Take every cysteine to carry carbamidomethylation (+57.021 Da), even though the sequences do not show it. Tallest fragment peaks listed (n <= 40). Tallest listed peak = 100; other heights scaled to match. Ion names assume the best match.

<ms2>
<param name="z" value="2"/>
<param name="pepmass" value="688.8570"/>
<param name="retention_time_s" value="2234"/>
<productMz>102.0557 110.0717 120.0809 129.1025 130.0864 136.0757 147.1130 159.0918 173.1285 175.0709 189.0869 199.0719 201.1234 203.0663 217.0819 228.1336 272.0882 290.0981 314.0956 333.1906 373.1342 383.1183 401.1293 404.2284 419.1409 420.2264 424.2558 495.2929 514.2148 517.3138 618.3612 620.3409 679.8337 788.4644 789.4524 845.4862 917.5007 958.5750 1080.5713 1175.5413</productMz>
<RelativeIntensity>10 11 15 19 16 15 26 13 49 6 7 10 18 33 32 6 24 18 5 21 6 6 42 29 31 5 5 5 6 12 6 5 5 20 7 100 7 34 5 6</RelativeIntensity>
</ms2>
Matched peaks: immonium E 102.0557, y1-H2O 129.1025, y1-NH3 130.0864, y1 147.1130, immonium W 159.0918, a2 175.0709, SE-CO internal 189.0869, SE-H2O internal 199.0719, b2 203.0663, SE internal 217.0819, IGG internal 228.1336, b3-H2O 272.0882, b3 290.0981, y2 333.1906, b4-H2O 401.1293, y3 404.2284, b4 419.1409, b5-H2O 514.2148, y4 517.3138, y5 618.3612, y7 788.4644, y8 845.4862, y9 958.5750
Proposed peptides:
1. SDSEIGGITIAWK [near certain]
PTMs: none
Formula: C61H97N15O21
Calculated mass: 1375.6983 Da
Precursor mass error: +0.8 ppm
Intensity explained: 75%
Observed mass: 1375.699 Da
Residues whose order the peaks leave open: S1-D2, G7-I8

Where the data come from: The sample material stems from Homo sapiens. Sample conditions: run type: fraction series; strain: Hep3B; material: cells; health: hepatocellular carcinoma; method: Q Exactive, data-dependent LC-MS/MS; fraction: fraction 7. For these spectra the fragmentation method was HCD.